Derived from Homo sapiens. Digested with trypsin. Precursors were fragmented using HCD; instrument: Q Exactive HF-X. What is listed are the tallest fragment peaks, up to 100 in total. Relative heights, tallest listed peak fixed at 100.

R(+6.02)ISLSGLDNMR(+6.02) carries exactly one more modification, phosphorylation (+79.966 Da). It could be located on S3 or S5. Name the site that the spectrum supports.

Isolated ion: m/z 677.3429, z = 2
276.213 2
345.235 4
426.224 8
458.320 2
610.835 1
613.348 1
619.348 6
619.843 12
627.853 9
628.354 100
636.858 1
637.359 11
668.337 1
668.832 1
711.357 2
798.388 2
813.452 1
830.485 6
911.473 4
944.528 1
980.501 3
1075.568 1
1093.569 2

The modification is placed on S3, which gives R(+6.02)IS(+79.97)LSGLDNMR(+6.02). Ion(s) y7 at 798.388 and y8 at 911.473: match for S3, no match for S5.

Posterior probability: 0.99
Marked peaks: 276.213 -> b2, 345.235 -> b3-H3PO4, 426.224 -> y3, 458.320 -> b4-H3PO4, 628.354 -> p-H3PO4^2, 668.337 -> p-H2O^2, 668.832 -> p-NH3^2, 711.357 -> y6, 798.388 -> y7, 830.485 -> b8-H3PO4, 911.473 -> y8, 944.528 -> b9-H3PO4, 980.501 -> y9-H3PO4, 1075.568 -> b10-H3PO4, 1093.569 -> y10-H3PO4